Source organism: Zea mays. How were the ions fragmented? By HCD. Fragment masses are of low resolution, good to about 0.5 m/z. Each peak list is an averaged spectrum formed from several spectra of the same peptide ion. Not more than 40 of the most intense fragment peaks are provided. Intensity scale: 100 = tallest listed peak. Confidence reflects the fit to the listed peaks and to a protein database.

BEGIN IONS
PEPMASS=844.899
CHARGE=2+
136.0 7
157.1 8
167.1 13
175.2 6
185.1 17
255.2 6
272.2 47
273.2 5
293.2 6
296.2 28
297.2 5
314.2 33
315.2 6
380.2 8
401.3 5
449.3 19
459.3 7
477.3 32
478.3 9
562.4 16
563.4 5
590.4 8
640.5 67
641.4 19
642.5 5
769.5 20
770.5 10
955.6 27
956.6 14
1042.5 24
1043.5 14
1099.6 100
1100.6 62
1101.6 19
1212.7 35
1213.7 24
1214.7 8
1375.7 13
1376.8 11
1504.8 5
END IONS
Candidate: PSEYLGSWEPAAEPR
Reliability: 99%
Close rivals: -
Mods: none
Intensity explained: 91%
Order taken from the database: P1-S2, P10-A12
Assigned peaks: 175.2: y_1; 272.2: y_2; 401.3: y_3; 640.5: y_6; 769.5: y_7; 955.6: y_8; 1042.5: y_9; 1099.6: y_10; 1212.7: y_11; 1375.7: y_12; 1504.8: y_13; 185.1: b_2; 314.2: b_3; 477.3: b_4; 590.4: b_5; 255.2: y_2-NH3; 167.1: b_2-H2O; 296.2: b_3-H2O; 459.3: b_4-H2O; 449.3: a_4; 562.4: a_5; 157.1: a_2 or y_1-H2O; 136.0: Imm-Y; 478.3: b_4 isotope; 641.4: y_6 isotope; 770.5: y_7 isotope; 956.6: y_8 isotope; 1043.5: y_9 isotope; 1100.6: y_10 isotope; 1213.7: y_11 isotope; 1376.8: y_12 isotope